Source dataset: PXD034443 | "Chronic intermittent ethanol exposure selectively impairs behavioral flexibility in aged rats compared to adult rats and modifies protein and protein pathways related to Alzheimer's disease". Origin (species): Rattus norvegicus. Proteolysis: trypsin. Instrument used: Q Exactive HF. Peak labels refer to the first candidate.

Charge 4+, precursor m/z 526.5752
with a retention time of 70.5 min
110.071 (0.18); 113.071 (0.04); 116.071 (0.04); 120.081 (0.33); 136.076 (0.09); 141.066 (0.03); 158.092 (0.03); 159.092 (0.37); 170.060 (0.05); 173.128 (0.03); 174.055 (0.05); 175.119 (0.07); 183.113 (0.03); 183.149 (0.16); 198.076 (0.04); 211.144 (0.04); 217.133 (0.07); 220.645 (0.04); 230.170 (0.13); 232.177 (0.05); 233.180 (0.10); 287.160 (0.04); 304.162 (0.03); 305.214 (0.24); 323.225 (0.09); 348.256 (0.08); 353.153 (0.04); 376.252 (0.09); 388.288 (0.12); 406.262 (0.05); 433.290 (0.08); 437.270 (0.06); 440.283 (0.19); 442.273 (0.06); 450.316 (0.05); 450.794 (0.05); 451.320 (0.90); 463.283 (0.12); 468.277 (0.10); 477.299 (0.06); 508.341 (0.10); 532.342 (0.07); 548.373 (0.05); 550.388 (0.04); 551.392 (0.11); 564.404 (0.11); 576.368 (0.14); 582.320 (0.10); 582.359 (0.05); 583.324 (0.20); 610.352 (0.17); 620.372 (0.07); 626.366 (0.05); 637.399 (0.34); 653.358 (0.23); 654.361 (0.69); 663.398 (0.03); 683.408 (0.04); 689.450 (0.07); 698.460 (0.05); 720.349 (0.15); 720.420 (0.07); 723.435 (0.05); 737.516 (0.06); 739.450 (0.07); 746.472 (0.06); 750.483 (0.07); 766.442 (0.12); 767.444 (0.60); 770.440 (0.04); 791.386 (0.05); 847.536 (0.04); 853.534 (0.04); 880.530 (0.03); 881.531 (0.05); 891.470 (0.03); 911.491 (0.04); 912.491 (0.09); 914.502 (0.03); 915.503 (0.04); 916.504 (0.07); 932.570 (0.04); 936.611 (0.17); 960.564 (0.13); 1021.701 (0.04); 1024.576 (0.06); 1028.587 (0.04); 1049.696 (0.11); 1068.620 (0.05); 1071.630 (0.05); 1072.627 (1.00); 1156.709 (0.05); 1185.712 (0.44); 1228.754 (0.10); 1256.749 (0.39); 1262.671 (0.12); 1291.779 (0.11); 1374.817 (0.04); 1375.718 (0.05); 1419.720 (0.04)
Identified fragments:
m/z 136.076: immonium Y
m/z 159.092: immonium W
m/z 305.214: intact tag
m/z 440.283: a1
m/z 450.794: b2 2+
m/z 451.320: y1
m/z 468.277: b1
m/z 620.372: y2-NH3
m/z 637.399: y2
m/z 750.483: y3
m/z 847.536: y4
m/z 1072.627: b4
m/z 1185.712: b5
m/z 1228.754: a6
m/z 1256.749: b6
Peptide matches:
1. (tmtpro)-YK(tmtpro)GDLAPLWK(tmtpro) (99%)
Formula: C82[13C]21H162N16[15N]6O23; Calculated monoisotopic mass: 2102.2710 Da; Precursor error: +0.3 ppm; Intensity explained: 37%; Backbone bonds with an ion: 8 of 9; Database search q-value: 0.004; Observed mass: 2102.272 Da; Order taken from the database: G3-D4